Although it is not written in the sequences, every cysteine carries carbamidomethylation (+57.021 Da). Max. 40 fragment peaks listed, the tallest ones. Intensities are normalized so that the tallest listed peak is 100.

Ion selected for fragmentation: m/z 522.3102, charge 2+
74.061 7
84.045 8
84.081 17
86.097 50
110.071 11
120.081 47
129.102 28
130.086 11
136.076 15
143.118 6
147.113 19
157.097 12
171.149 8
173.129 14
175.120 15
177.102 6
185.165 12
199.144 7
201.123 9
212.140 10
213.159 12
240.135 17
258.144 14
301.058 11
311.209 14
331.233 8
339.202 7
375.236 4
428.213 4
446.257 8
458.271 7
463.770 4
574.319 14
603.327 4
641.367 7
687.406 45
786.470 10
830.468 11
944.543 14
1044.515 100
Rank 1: VGTVIQDALK, probability 99%
Modified residues: none; Molecular formula: C46H82N12O15; Precursor error: +3.4 ppm; Intensity explained: 55%; Cleavages seen: 8 of 9; Observed mass: 1042.606 Da; Residues whose order the peaks leave open: A8-L9
Peak annotations:
74.061 → immonium T
84.045 → immonium Q-17
84.081 → immonium K-17
86.097 → immonium L/I
129.102 → a2
130.086 → y1-17
147.113 → y1
157.097 → b2
173.129 → internal TV-28
185.165 → internal VI-28
201.123 → internal TV
213.159 → internal VI
240.135 → b3-18
258.144 → b3
331.233 → y3
339.202 → b4-18
428.213 → internal IQDA
446.257 → y4
463.770 → y9-18^2+
574.319 → y5
687.406 → y6
786.470 → y7
944.543 → y9

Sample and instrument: Species: Verticillium dahliae JR2. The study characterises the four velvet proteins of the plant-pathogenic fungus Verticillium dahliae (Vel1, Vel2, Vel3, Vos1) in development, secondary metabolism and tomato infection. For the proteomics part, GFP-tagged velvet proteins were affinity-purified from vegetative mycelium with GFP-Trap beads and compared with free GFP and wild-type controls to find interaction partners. Sample conditions: strain: JR2; material: mycelium; medium: potato dextrose medium; time: 72 h growth; extract: GFP-Trap affinity pull-down. Proteolytic enzyme: trypsin. Spectra from Q Exactive HF. Processing: isotope clusters collapsed and converted to charge 1; other peaks left as measured.